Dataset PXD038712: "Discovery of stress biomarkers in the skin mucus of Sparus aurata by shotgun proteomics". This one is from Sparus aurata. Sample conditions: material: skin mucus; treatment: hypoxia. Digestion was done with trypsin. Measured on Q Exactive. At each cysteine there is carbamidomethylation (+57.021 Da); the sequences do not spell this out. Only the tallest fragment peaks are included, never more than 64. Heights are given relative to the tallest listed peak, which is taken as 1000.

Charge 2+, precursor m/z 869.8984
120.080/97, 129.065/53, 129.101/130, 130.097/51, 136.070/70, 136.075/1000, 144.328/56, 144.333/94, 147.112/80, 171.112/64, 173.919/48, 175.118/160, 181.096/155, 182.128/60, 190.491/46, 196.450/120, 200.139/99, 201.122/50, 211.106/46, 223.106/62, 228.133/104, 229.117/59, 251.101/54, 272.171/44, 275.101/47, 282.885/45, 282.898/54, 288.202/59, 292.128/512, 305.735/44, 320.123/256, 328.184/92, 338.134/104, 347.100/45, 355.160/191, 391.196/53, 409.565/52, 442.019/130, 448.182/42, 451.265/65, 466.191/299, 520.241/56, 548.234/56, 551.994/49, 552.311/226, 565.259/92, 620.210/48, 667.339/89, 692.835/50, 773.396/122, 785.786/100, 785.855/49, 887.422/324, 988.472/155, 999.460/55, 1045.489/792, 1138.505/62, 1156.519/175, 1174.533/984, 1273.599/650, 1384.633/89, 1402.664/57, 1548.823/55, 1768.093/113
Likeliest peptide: SSYQVEGTGYDTYLR [0.99]
Modifications: none | Precursor mass error: -1.3 ppm | Intensity explained: 72% | Backbone bonds with an ion: 11 of 14 | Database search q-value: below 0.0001 | Source protein: FHF complex subunit HOOK interacting protein 2 (FHIP2A, A0A671WT09)
Peak identities: immonium Y 136.075; y(10) 1174.533; y(9) 1045.489; y(11) 1273.599; YQ internal 292.128; y(7) 887.422; b(4) 466.191; b(3)-H2O 320.123; y(4) 552.311; y(10)-H2O 1156.519; y(1) 175.118; y(8) 988.472; b(3) 338.134; QV internal 228.133; QV-CO internal 200.139; b(5) 565.259; y(12)-NH3 1384.633; y(5) 667.339; y(3) 451.265; SY-CO internal 223.106; y(2) 288.202; VE internal 229.117; b(5)-NH3 548.234; YQVE internal 520.241; SY internal 251.101; YQV internal 391.196; VE-CO internal 201.122; VE-H2O internal 211.106; b(4)-H2O 448.182